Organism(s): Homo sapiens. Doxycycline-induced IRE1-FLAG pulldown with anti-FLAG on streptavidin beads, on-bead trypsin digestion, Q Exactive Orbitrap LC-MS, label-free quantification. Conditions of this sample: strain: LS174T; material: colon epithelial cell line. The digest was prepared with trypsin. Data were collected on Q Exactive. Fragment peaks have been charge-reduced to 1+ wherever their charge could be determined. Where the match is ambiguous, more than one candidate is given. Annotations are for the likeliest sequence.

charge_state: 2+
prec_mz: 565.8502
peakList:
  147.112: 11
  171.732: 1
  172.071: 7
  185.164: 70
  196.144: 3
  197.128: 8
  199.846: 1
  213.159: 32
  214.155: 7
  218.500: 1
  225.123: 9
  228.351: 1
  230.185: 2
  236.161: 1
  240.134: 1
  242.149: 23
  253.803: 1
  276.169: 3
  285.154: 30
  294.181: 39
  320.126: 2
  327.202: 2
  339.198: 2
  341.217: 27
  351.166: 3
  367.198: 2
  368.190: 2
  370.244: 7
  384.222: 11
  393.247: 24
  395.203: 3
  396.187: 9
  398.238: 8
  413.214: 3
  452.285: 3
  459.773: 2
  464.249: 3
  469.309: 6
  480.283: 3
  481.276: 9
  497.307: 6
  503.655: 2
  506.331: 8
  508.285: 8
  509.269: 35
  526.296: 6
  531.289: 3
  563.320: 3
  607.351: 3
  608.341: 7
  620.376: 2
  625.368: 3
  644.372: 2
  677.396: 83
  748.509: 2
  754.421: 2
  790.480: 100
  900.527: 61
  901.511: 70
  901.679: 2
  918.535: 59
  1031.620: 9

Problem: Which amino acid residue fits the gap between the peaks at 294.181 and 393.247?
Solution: The gap amounts to 99.066; the matching residue is valine (V) at residue mass 99.068.

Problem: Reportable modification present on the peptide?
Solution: None.

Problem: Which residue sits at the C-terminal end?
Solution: Residue: lysine (K).

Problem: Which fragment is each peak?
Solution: y1 at 147.11 | y2 at 294.18 | y3 at 393.25 | y4 at 506.33 | y5 at 620.38 | y6 at 677.40 | y6++ at 339.20 | y7 at 790.48 | y8 at 918.54 | y8++ at 459.77 | y9 at 1031.62 | b2 at 213.16 | b3 at 341.22 | b6 at 625.37 | y2-H2O at 276.17 | y8-NH3 at 901.51 | b6-H2O at 607.35 | b6-NH3 at 608.34 | a2 at 185.16 | GN internal at 172.07 | LQ-CO internal at 214.16 | LQ internal at 242.15 | LGN internal at 285.15 | NIV internal at 327.20 | GNIV internal at 384.22 | LGNI internal at 398.24 | QLGN internal at 413.21

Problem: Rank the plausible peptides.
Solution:
* VLQLGNIVFK (confidence 0.99)

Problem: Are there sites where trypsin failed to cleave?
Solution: Missed cleavages: none.

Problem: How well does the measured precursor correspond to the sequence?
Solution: theoretical_mz=565.8502; error=-0.1 ppm.